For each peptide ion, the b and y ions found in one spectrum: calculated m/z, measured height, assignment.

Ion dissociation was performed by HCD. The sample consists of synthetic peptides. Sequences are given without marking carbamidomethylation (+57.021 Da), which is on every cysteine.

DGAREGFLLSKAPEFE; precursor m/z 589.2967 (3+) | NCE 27
'148.060': 74 = y1
'295.129': 53 = y2
'367.167': 10 = b7++
'400.194': 4 = b4
'404.198': 2 = y7++
'423.709': 17 = b8++
'460.740': 10 = y8++
'480.251': 6 = b9++
'521.224': 36 = y4
'523.767': 5 = b10++
'529.237': 2 = b5
'586.258': 5 = b6
'587.814': 4 = b11++
'592.261': 18 = y5
'623.333': 21 = b12++
'671.859': 4 = b13++
'720.356': 15 = y6
'733.326': 79 = b7
'736.381': 87 = b14++
'761.899': 2 = y13++
'797.417': 2 = y14++
'807.388': 93 = y7
'809.915': 38 = b15++
'846.410': 100 = b8
'920.472': 45 = y8
'959.495': 30 = b9
'1033.556': 3 = y9
'1046.526': 15 = b10
'1174.621': 2 = b11
'1245.659': 2 = b12

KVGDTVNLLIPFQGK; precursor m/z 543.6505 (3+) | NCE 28
'147.113': 1 = y1
'204.134': 1 = y2
'228.171': 1 = b2
'285.192': 1 = b3
'288.661': 19 = y5++
'300.671': 1 = b6++
'332.193': 5 = y3
'345.203': 4 = y6++
'357.693': 5 = b7++
'414.235': 13 = b8++
'458.287': 1 = y8++
'470.777': 4 = b9++
'479.261': 5 = y4
'501.267': 3 = b5
'527.319': 1 = b10++
'576.314': 100 = y5
'600.335': 5 = b6
'689.398': 31 = y6
'701.390': 1 = y13++
'714.378': 24 = b7
'802.482': 10 = y7
'827.462': 35 = b8
'915.566': 1 = y8
'940.546': 30 = b9
'1029.609': 1 = y9
'1053.630': 4 = b10

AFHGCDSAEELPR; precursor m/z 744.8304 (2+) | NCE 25
'175.119': 1 = y1
'219.113': 1 = b2
'272.172': 7 = y2
'356.172': 24 = b3
'385.256': 6 = y3
'413.193': 5 = b4
'514.298': 4 = y4
'573.224': 2 = b5
'635.778': 100 = y11++
'643.341': 2 = y5
'688.251': 6 = b6
'709.312': 8 = y12++
'714.378': 2 = y6
'775.283': 1 = b7
'801.410': 7 = y7
'846.320': 1 = b8
'916.437': 4 = y8
'975.362': 3 = b9
'1076.468': 7 = y9
'1104.405': 4 = b10
'1133.489': 30 = y10
'1217.489': 5 = b11
'1270.548': 2 = y11
'1314.542': 1 = b12

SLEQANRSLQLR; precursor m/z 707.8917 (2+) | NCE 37
'175.119': 100 = y1
'201.123': 68 = b2
'288.203': 16 = y2
'330.166': 19 = b3
'386.743': 2 = y6++
'400.206': 2 = b7++
'416.262': 19 = y3
'458.225': 10 = b4
'479.283': 8 = y8++
'529.262': 6 = b5
'529.346': 16 = y4
'543.312': 84 = y9++
'564.294': 2 = b10++
'607.834': 12 = y10++
'616.378': 51 = y5
'664.376': 5 = y11++
'799.406': 18 = b7
'886.438': 11 = b8
'999.522': 22 = b9
'1127.580': 37 = b10
'1240.664': 19 = b11

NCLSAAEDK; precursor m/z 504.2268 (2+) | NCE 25
'147.113': 3 = y1
'262.140': 12 = y2
'275.081': 77 = b2
'310.648': 1 = y6++
'367.190': 1 = y7++
'388.165': 24 = b3
'391.182': 6 = y3
'447.205': 25 = y8++
'462.219': 14 = y4
'475.197': 5 = b4
'533.257': 20 = y5
'546.234': 1 = b5
'617.271': 1 = b6
'620.289': 94 = y6
'733.373': 100 = y7
'746.314': 2 = b7
'861.341': 1 = b8
'893.403': 6 = y8

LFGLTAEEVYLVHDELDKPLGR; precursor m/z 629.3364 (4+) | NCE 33
'175.119': 11 = y1
'221.642': 5 = y4++
'261.160': 47 = b2
'318.181': 49 = b3
'343.203': 7 = y6++
'442.277': 41 = y4
'518.947': 11 = y13+++
'521.780': 8 = y9++
'570.372': 42 = y5
'590.309': 50 = y10++
'637.999': 8 = y16+++
'639.844': 47 = y11++
'661.678': 15 = y17+++
'685.399': 19 = y6
'695.360': 13 = y18+++
'696.386': 51 = y12++
'777.917': 100 = y13++
'798.483': 13 = y7
'827.452': 49 = y14++
'891.973': 69 = y15++
'927.526': 11 = y8
'956.494': 53 = y16++
'992.013': 54 = y17++
'1042.537': 58 = y18++
'1042.553': 58 = y9
'1179.612': 24 = y10
'1278.680': 13 = y11

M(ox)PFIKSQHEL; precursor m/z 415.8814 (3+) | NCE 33
'132.102': 100 = y1
'245.095': 18 = b2
'371.198': 35 = y6++
'392.164': 18 = b3
'398.203': 78 = y3
'424.720': 22 = b7++
'427.740': 32 = y7++
'493.250': 17 = b8++
'501.274': 19 = y8++
'526.262': 35 = y4
'549.801': 17 = y9++
'613.294': 83 = y5
'741.389': 94 = y6
'854.473': 23 = y7
'1001.541': 14 = y8

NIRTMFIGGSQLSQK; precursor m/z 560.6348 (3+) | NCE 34
'147.113': 31 = y1
'275.171': 4 = y2
'362.203': 21 = y3
'475.287': 13 = y4
'485.283': 4 = b4
'603.346': 5 = y5
'616.324': 37 = b5
'690.378': 11 = y6
'747.400': 25 = y7
'763.392': 100 = b6
'767.396': 5 = b14++
'804.421': 85 = y8
'876.476': 14 = b7
'917.505': 5 = y9

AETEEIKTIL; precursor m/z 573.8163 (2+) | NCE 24
'132.102': 64 = y1
'201.087': 85 = b2
'245.186': 17 = y2
'302.135': 22 = b3
'346.234': 4 = y3
'423.253': 2 = y7++
'431.177': 10 = b4
'451.727': 15 = b8++
'473.776': 58 = y8++
'508.269': 15 = b9++
'538.298': 4 = y9++
'560.220': 15 = b5
'587.413': 34 = y5
'673.304': 19 = b6
'716.455': 50 = y6
'801.399': 12 = b7
'845.498': 36 = y7
'902.447': 88 = b8
'946.546': 100 = y8
'1015.531': 52 = b9

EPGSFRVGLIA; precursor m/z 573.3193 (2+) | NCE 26
'203.139': 100 = y2
'227.103': 5 = b2
'373.245': 5 = y4
'508.798': 23 = y10++
'528.795': 10 = b10++
'628.414': 27 = y6
'775.482': 31 = y7
'919.536': 35 = y9
'943.500': 17 = b9

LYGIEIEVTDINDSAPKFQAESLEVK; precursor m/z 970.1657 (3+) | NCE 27
'147.113': 15 = y1
'246.181': 13 = y2
'277.155': 37 = b2
'334.176': 76 = b3
'447.260': 14 = b4
'576.303': 30 = b5
'638.351': 9 = y11++
'717.385': 11 = y13++
'775.420': 12 = y7
'818.429': 16 = b7
'831.920': 12 = y15++
'888.462': 13 = y16++
'903.478': 12 = y8
'945.976': 26 = y17++
'996.500': 52 = y18++
'1046.034': 64 = y19++
'1050.547': 9 = y9
'1067.539': 10 = b19++
'1110.555': 100 = y20++
'1167.097': 67 = y21++
'1167.579': 67 = b21++
'1231.619': 91 = y22++
'1275.694': 21 = y11
'1288.161': 11 = y23++
'1316.671': 44 = y24++
'1433.763': 10 = y13
'1662.833': 11 = y15

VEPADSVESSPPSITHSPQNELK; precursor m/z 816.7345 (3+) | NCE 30
'147.113': 8 = y1
'229.118': 31 = b2
'260.197': 14 = y2
'326.171': 4 = b3
'476.746': 9 = y8++
'503.282': 2 = y4
'527.270': 4 = y9++
'599.267': 17 = b6
'675.854': 6 = y12++
'698.336': 3 = b7
'724.381': 100 = y13++
'728.394': 23 = y6
'767.897': 26 = y14++
'811.413': 30 = y15++
'815.426': 20 = y7
'817.389': 62 = b16++
'875.934': 55 = y16++
'925.468': 18 = y17++
'952.485': 10 = y8
'968.984': 16 = y18++
'1026.498': 28 = y19++
'1053.532': 19 = y9
'1062.016': 14 = y20++
'1110.543': 36 = y21++
'1166.616': 5 = y10
'1350.701': 13 = y12
'1447.754': 20 = y13
'1534.786': 4 = y14